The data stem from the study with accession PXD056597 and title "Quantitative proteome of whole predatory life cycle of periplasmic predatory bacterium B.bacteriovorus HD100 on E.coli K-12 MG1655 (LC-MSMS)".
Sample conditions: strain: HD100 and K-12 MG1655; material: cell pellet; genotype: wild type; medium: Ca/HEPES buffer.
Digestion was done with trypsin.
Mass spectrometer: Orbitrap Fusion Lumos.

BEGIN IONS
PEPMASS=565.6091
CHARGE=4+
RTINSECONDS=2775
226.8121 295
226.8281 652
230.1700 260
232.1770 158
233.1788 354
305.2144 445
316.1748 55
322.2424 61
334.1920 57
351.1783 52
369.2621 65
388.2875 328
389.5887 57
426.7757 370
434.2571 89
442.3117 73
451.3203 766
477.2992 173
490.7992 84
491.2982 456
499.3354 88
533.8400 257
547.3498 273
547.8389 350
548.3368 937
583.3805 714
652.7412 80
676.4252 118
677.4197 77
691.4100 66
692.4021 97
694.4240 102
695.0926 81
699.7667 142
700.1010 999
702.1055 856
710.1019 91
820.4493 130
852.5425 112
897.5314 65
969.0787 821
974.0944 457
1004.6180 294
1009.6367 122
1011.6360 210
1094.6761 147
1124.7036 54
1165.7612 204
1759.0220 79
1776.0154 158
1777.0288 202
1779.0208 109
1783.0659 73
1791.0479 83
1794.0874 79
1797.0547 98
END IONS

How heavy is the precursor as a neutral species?
Using (m/z − 1.00728) × 4, the mass is 2258.407 Da.

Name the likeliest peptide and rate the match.
(+304.21)-K(+304.21)DEIPANK(+304.21)K(+304.21)
Probability correct: 0.99
Lower-ranked matches: nothing close

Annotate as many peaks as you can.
[(451.3203, "y1 +K(+304.21)"), (442.3117, "y2++ +K(+304.21)"), (499.3354, "y3++ +N"), (1165.7612, "y5 +PA"), (583.3805, "y5++"), (369.2621, "b1++ +(+304.21)-K(+304.21)"), (852.5425, "b2 +D"), (426.7757, "b2++"), (491.2982, "b3++ +E"), (1094.6761, "b4 +I"), (547.8389, "b4++"), (305.2144, "cleaved tag")]